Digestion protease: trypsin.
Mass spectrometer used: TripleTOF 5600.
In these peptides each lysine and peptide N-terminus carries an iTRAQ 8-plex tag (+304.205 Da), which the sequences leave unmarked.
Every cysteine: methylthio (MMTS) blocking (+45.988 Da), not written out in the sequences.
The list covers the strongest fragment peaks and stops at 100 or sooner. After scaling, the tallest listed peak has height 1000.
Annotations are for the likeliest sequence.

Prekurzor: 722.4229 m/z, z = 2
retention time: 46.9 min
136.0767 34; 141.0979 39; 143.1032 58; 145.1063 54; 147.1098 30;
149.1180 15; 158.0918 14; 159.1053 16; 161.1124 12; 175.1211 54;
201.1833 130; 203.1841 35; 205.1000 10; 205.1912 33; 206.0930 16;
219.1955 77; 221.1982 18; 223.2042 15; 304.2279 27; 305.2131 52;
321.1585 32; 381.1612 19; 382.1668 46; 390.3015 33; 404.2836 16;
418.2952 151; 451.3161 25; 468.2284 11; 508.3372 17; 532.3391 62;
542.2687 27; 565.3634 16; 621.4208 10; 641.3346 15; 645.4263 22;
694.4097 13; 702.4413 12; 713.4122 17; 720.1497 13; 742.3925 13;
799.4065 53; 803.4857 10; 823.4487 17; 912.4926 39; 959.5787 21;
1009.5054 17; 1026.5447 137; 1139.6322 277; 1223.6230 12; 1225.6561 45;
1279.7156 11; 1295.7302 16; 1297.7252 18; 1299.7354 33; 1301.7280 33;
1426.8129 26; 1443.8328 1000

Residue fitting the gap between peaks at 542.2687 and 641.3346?
The difference is 99.0659, which corresponds to valine (V), residue mass 99.0684.

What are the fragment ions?
y(1) +R: 175.1211
y(4) +GFY: 542.2687
y(5) +V: 641.3346
y(6) +T: 742.3925
y(7) +G: 799.4065
y(8) +L: 912.4926
y(9) +N: 1026.5447
b(1) +L: 418.2952
b(2) +N: 532.3391
b(3) +L: 645.4263
b(4) +G: 702.4413
b(5) +T: 803.4857
b(7) +VG: 959.5787
y(1)-NH3: 158.0918
y(2)-NH3: 321.1585
y(3)-NH3: 468.2284
y(9)-NH3: 1009.5054
a(1): 390.3015
prec-H2O 2+: 713.4122
imm. Y: 136.0767
whole tag: 305.2131

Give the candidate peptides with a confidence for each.
LNLGTVGFYR
ID confidence: 90%
Alternative assignments: none in contention